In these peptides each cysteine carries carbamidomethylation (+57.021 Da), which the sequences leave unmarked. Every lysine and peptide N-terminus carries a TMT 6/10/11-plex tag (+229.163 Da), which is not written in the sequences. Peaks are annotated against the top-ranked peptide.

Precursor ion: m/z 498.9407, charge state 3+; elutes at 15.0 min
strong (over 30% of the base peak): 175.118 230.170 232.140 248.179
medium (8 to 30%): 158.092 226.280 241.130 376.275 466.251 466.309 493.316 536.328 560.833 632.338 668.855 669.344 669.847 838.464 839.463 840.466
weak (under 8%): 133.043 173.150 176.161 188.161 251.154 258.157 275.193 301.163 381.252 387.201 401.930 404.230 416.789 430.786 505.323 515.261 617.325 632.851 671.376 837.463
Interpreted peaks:
- 175.118: y1 +R
- 232.140: y2 +G
- 381.252: b3^2 +KSS
- 430.786: b4^2 +V
- 632.338: b7^2 +CQN[Deamidated]
- 158.092: y1-17
- 133.043: imm C(cam)
- 230.170: intact tag
Best hit: KSSVCQN[Deamidated]GR
Conf.: 0.98
Modified residues: deamidation on N7 | Theoretical neutral mass: 1493.8026 Da | Explained intensity: 41% | Backbone bonds with an ion: 4 of 8 | Taxon: Homo sapiens | Precursor neutral mass: 1493.800 Da | Order taken from the database: K1-S3, C5-N7

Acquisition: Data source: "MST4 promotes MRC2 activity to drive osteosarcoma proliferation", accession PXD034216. The material is from Homo sapiens. Sample conditions: strain: SaOS-2; material: osteosarcoma cells; tmt mix: MST4 overexpression and empty vector control, three replicates each. Proteolysis was carried out with trypsin. Mass spectrometer Orbitrap Fusion, fragmentation HCD.